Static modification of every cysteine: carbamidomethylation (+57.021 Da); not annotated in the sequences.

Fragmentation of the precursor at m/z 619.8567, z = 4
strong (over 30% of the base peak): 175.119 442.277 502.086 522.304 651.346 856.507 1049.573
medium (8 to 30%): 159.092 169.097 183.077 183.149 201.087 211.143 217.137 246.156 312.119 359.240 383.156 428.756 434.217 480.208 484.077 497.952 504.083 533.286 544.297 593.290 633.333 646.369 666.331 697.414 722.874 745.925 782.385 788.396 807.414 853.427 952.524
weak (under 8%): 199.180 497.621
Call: NLKDLLFAAPAGARPTLGLDPGIR 0.60
Measured neutral mass: 2475.398 Da
Fragment ions:
* 175.119 = y1+
* 442.277 = y4+
* 745.925 = y15++
* 497.621 = y15+++
* 497.952 = y15+++ isotope

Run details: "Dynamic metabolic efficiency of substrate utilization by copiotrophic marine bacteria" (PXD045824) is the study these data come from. The study covers Alteromonas macleodii and Ruegeria pomeroyi DSS-3. Recorded for this sample: strain: DSS-3; material: cells; medium: glucose + acetate. The protein sample was treated with trypsin for digestion. Instrument: Orbitrap Fusion.